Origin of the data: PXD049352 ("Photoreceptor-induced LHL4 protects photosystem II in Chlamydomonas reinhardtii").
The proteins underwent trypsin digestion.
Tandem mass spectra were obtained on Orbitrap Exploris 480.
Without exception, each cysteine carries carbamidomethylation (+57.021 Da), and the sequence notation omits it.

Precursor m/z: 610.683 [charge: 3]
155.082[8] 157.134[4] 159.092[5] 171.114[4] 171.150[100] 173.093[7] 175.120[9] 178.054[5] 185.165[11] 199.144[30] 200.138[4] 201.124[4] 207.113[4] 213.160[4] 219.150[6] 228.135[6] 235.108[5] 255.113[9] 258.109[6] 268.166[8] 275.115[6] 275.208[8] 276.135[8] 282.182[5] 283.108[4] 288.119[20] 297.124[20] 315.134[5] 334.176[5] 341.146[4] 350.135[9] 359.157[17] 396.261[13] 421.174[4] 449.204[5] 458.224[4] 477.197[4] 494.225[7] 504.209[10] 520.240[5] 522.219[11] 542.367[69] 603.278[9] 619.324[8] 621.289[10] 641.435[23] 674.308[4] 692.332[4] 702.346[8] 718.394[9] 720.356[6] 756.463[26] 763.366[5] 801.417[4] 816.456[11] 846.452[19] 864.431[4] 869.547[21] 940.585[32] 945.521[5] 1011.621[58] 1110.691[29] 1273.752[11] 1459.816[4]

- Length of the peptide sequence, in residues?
  Residue count: 18.

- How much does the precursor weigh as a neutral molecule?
  Neutral mass = 3 × (m/z − 1.00728) = 1829.027 Da.

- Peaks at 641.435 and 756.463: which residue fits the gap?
  The two peaks differ by 115.028; this matches aspartate (D), residue mass 115.027.

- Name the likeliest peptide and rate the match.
  1) VVTADAYVAALDVPGIKK (confident)

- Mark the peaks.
  171.150,a2
542.367,y5
1011.621,y10
940.585,y9
199.144,b2
1110.691,y11
756.463,y7
641.435,y6
869.547,y8
288.119,internal-TAD
359.157,internal-TADA
396.261,internal-PGIK
816.456,y16++
1273.752,y12
350.135,internal-DAY
275.208,y2
155.082,internal-PG
702.346,b7-H2O
268.166,internal-PGI
173.093,internal-TA
258.109,internal-ADA
720.356,b7
235.108,internal-AY
449.204,internal-DAYV
282.182,b3-H2O
334.176,internal-AYV
201.124,internal-VT
801.417,b8-H2O
171.114,internal-VA
1459.816,y14
207.113,internal-AY-CO
421.174,internal-ADAY